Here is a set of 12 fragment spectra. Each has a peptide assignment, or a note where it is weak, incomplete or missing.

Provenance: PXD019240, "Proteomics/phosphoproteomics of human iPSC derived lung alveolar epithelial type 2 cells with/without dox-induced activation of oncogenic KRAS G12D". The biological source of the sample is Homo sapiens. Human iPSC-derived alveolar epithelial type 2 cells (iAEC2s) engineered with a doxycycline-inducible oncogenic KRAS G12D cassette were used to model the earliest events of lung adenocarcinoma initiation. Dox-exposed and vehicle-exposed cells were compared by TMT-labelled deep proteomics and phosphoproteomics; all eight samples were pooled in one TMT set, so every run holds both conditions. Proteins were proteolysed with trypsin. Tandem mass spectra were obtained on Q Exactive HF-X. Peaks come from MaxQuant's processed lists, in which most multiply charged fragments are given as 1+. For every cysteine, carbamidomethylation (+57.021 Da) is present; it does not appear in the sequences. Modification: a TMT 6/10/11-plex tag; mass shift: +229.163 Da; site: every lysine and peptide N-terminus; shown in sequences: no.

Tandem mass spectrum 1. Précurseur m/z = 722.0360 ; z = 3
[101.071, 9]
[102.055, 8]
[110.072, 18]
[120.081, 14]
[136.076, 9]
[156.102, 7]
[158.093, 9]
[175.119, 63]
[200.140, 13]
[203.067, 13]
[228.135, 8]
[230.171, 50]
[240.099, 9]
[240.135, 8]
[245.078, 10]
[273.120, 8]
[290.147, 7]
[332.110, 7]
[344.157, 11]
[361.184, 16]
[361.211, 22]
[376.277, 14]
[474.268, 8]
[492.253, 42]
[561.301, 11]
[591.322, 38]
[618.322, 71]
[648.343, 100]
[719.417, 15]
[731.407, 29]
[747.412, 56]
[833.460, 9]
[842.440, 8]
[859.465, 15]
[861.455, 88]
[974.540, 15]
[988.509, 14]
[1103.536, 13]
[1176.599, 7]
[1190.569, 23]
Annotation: 648.34 b4, 861.46 b6, 618.32 y6, 175.12 y1, 747.41 b5, 230.17 tag ion, 492.25 b2, 591.32 b3, 731.41 y7, 1190.57 y11, 361.21 b1, 361.18 y3, 719.42 a5, 974.54 b7, 859.47 y8, 988.51 y9, 200.14 NI-CO internal, 1103.54 y10, 203.07 SD internal, 561.30 y5, 344.16 y3-NH3, 245.08 DE internal, 158.09 y1-NH3, 833.46 a6, 101.07 Imm-Q, 842.44 y8-NH3, 474.27 y4, 273.12 y2-NH3, 228.14 NI internal, 102.06 Imm-E, 332.11 SDE internal, 290.15 y2, 1176.60 b9
Match: MMVGVNISDEQLGSIADR 99%
Molecular formula: C87[13C]4H155N24[15N]O31S2
Calculated monoisotopic mass: 2163.0867 Da
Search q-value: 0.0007

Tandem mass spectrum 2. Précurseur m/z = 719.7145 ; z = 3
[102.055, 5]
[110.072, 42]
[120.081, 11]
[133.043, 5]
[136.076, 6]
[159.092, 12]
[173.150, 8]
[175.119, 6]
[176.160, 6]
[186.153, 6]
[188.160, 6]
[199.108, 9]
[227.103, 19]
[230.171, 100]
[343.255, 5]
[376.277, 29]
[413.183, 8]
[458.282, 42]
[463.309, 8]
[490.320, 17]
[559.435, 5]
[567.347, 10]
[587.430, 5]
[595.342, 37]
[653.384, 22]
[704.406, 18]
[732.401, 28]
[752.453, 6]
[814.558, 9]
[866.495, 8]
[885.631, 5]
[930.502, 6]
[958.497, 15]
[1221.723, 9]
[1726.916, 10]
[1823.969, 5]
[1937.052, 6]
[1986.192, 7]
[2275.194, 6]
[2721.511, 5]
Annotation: 230.17 tag ion, 110.07 Imm-H, 458.28 b2, 595.34 b3, 376.28 y1, 732.40 b4, 653.38 y3, 227.10 PE internal, 704.41 a4, 490.32 y2, 958.50 b6, 159.09 Imm-W, 120.08 Imm-F, 567.35 a3, 199.11 PE-CO internal, 413.18 PEW internal, 866.50 y5, 136.08 Imm-Y, 752.45 y4, 930.50 a6, 343.26 b1, 102.06 Imm-E
Match: LDHHPEWFNVYNK 99%
Molecular formula: C96[13C]8H147N23[15N]2O25
Calculated monoisotopic mass: 2156.1209 Da
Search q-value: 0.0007

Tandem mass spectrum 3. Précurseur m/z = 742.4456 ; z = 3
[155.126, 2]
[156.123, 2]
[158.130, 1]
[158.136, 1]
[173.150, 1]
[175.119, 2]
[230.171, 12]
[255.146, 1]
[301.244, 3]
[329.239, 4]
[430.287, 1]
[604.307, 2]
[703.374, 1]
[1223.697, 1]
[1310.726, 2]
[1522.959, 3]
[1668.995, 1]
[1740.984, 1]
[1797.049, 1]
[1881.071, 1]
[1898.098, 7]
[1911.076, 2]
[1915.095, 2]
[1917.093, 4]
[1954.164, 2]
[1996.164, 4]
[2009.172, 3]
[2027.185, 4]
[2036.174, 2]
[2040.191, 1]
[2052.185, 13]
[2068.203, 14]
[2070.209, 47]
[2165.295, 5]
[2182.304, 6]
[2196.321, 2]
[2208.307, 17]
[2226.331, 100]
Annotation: 230.17 tag ion, 329.24 b1, 301.24 a1, 1522.96 b7, 175.12 y1, 1310.73 y10, 1954.16 b12, 604.31 y6, 1223.70 y9, 703.37 y7, 430.29 b2, 255.15 y2-NH3
Match: VTQKSYKVSTSGPR 90%
Molecular formula: C90[13C]12H172N23[15N]3O28
Calculated monoisotopic mass: 2224.3148 Da
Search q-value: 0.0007

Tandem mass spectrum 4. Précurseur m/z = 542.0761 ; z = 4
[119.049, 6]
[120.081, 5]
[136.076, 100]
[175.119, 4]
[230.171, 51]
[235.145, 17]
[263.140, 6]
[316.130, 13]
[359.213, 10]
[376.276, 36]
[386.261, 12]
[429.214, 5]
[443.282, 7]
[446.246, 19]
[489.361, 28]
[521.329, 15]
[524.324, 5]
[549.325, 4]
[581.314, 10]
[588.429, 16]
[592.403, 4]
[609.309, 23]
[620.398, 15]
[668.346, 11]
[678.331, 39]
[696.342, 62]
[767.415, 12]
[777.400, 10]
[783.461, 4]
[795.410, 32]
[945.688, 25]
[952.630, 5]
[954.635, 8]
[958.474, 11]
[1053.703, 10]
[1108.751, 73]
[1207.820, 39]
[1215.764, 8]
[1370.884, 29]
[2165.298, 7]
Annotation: 136.08 Imm-Y, 1108.75 y5, 696.34 b4, 230.17 tag ion, 678.33 b4-H2O, 1207.82 y6, 376.28 y1, 795.41 b5, 1370.88 y7, 489.36 y2, 945.69 y4, 609.31 b3, 446.25 b2, 235.15 VY-CO internal, 588.43 y3, 620.40 VYK internal, 521.33 YK internal, 767.42 a5, 668.35 a4, 958.47 b6, 777.40 b5-H2O, 581.31 a3, 359.21 b1, 2165.30 p, 263.14 VY internal, 783.46 YVYK internal
Match: ESYSVYVYKVLK 99%
Molecular formula: C95[13C]12H168N17[15N]3O26
Calculated monoisotopic mass: 2164.2752 Da
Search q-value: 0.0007

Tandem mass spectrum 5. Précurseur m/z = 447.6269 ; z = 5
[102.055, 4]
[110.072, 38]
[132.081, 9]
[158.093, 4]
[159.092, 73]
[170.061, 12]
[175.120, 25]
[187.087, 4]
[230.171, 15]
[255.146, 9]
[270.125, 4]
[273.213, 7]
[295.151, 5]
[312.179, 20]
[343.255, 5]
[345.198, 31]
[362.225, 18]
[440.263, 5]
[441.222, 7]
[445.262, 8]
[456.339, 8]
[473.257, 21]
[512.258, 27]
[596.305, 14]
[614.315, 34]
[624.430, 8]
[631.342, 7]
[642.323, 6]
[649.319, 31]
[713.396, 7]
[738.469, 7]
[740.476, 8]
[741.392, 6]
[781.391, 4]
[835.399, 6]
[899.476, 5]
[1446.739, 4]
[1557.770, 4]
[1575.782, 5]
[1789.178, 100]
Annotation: 159.09 Imm-W, 110.07 Imm-H, 649.32 y5, 345.20 b1, 512.26 y4, 175.12 y1, 473.26 b2, 312.18 y2, 230.17 tag ion, 445.26 a2, 631.34 a3, 441.22 y3, 835.40 y6, 1575.78 y12, 295.15 y2-NH3, 102.06 Imm-E, 1446.74 y11, 158.09 y1-NH3, 1557.77 y12-H2O
Match: DQWEDRIQVWHAEHR 99%
Molecular formula: C96[13C]4H145N30[15N]O28
Calculated monoisotopic mass: 2233.0980 Da
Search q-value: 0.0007

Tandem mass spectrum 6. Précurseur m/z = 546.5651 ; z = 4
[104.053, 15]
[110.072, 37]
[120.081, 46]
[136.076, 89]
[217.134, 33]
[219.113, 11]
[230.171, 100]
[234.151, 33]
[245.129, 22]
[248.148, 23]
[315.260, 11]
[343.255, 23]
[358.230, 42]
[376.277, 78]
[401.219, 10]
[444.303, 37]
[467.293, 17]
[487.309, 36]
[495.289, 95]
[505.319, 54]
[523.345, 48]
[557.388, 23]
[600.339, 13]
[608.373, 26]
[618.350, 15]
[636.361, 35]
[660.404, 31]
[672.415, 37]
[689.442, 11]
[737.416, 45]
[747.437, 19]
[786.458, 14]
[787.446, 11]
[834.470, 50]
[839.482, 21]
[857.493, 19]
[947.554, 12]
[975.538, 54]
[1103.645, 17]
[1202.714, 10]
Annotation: 230.17 tag ion, 495.29 b2, 376.28 y1, 834.47 b5, 523.35 y2, 120.08 Imm-F, 737.42 b4, 358.23 b1, 110.07 Imm-H, 217.13 PF-CO internal, 660.40 y3, 608.37 b3, 248.15 b2^2, 245.13 PF internal, 747.44 y4, 467.29 a2, 1103.65 y8, 947.55 y6, 1202.71 y9, 401.22 PFVG internal
Match: QHLEPFVGVLSSHFK 99%
Molecular formula: C97[13C]8H161N23[15N]2O25
Calculated monoisotopic mass: 2182.2305 Da
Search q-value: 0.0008

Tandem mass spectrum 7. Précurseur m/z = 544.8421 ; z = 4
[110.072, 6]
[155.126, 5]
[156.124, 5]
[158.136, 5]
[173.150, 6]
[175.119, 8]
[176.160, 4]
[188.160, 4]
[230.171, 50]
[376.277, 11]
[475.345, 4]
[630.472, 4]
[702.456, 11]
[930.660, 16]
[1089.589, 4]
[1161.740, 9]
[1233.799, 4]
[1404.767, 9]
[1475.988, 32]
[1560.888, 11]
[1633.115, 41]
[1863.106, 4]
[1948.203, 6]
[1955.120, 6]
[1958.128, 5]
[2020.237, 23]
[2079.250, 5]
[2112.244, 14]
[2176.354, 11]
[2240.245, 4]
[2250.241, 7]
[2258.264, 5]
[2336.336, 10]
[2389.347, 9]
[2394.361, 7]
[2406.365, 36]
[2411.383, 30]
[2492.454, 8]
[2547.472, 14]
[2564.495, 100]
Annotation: 230.17 tag ion, 376.28 y1, 2176.35 p, 630.47 a2
Match: KAPSQKESVGTK 60%

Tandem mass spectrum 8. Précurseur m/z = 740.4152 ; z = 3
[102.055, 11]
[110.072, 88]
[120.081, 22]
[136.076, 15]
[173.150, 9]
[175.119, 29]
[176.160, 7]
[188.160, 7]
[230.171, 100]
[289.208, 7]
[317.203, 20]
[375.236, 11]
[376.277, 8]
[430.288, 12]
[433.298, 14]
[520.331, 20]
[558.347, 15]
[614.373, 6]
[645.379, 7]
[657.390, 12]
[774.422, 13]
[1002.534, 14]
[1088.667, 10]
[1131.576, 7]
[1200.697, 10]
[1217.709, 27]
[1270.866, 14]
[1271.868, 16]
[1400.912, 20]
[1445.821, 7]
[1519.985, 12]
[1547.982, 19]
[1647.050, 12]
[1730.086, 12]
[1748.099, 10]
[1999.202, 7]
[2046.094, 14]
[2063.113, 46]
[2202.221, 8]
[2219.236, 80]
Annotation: 230.17 tag ion, 2219.24 p, 175.12 y1, 1217.71 y8, 317.20 b1, 558.35 b3, 1002.53 b7, 774.42 b5, 430.29 b2, 102.06 Imm-E, 375.24 y3, 1088.67 y7, 1445.82 y10, 645.38 b4, 1131.58 b8, 289.21 a1
Match: SLQSELDEINKELSR 99%
Molecular formula: C89[13C]8H165N23[15N]2O33
Calculated monoisotopic mass: 2218.2211 Da
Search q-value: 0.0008

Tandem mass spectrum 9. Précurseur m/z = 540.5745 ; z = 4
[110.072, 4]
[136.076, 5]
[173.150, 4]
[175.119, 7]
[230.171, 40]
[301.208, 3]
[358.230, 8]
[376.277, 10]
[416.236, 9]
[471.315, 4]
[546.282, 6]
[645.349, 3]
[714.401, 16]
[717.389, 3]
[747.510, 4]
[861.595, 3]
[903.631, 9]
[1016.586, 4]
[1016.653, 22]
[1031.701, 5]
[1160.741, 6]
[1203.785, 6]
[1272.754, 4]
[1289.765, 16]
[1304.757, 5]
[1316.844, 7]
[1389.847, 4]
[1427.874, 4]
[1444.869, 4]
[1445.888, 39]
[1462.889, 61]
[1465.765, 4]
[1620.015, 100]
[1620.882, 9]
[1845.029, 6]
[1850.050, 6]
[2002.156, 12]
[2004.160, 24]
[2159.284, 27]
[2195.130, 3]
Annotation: 230.17 tag ion, 1445.89 y8, 2159.28 p, 714.40 b4, 376.28 y1, 358.23 b1, 1316.84 y7, 1160.74 y6, 1031.70 y5, 471.32 b2, 1427.87 y8-H2O, 861.60 y3
Match: QLQDEREAVQKK 99%
Molecular formula: C85[13C]12H166N23[15N]3O28
Calculated monoisotopic mass: 2158.2679 Da
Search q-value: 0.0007

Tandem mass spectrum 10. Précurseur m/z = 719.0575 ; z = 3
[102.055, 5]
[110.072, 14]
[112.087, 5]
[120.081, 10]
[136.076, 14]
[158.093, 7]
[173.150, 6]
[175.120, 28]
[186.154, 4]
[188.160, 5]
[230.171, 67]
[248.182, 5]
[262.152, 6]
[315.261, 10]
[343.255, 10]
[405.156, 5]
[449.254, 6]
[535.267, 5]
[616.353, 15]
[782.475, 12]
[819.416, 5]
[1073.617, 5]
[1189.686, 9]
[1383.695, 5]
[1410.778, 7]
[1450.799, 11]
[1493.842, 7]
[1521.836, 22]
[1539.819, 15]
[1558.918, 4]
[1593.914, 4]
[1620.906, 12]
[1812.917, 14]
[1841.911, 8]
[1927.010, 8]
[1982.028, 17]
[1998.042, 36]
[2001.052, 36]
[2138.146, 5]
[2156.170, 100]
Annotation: 230.17 tag ion, 175.12 y1, 1521.84 b10, 616.35 b4, 1539.82 y11, 1812.92 y14, 1620.91 b11, 1450.80 b9, 120.08 Imm-F, 343.26 b1, 315.26 a1, 1189.69 b7, 1410.78 y10, 1493.84 a10, 158.09 y1-NH3, 262.15 y2, 112.09 Imm-R-NH3, 405.16 y3-NH3, 102.06 Imm-E, 535.27 y4, 819.42 y7
Match: LGTDESKFNAVLCSR 99%
Molecular formula: C87[13C]8H157N23[15N]2O29S
Calculated monoisotopic mass: 2154.1509 Da
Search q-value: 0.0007

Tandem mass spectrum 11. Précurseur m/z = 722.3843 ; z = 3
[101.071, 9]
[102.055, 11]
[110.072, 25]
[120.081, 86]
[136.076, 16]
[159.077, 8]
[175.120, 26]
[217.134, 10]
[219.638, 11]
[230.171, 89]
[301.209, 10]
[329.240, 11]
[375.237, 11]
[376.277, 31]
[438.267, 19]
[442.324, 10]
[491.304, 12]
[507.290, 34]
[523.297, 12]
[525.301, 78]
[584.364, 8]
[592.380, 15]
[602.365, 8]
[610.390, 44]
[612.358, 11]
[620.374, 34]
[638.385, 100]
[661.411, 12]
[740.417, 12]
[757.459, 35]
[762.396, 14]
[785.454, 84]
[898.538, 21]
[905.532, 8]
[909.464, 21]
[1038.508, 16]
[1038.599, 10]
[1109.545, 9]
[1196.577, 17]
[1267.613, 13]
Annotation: 638.39 b4, 230.17 tag ion, 120.08 Imm-F, 785.45 b5, 525.30 b3, 610.39 a4, 757.46 a5, 507.29 b3-H2O, 620.37 b4-H2O, 175.12 y1, 110.07 Imm-H, 909.46 y7, 898.54 b6, 438.27 b2, 1196.58 y10, 1038.51 y8, 762.40 y6, 1267.61 y11, 102.06 Imm-E, 375.24 y3, 219.64 b2^2, 301.21 b1, 1038.60 b8-H2O, 1109.55 y9, 159.08 AS internal, 602.37 y5
Match: AHSLFLASAEFCNILSR 99%
Molecular formula: C94[13C]4H154N25[15N]O27S
Calculated monoisotopic mass: 2164.1302 Da
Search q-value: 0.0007

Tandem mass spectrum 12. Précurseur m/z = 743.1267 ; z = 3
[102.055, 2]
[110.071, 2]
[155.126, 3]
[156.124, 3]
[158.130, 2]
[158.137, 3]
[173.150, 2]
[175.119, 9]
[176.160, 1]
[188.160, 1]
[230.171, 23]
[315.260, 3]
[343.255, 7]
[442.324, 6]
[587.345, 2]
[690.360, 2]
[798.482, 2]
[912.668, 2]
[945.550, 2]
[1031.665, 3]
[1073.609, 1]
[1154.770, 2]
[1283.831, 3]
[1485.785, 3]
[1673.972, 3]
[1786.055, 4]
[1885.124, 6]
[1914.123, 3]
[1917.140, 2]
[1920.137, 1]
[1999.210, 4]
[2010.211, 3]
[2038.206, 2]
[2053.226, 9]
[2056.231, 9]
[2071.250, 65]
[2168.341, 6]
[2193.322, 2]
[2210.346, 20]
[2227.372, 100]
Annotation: 2227.37 p, 230.17 tag ion, 175.12 y1, 343.26 b1, 1885.12 y11, 442.32 b2, 1786.06 y10, 315.26 a1, 798.48 y4, 945.55 y5, 1154.77 b6, 102.06 Imm-E, 912.67 b4, 110.07 Imm-H, 1073.61 y6
Match: LVIKNQQFHKER 99%
Molecular formula: C93[13C]12H174N25[15N]3O24
Calculated monoisotopic mass: 2226.3569 Da
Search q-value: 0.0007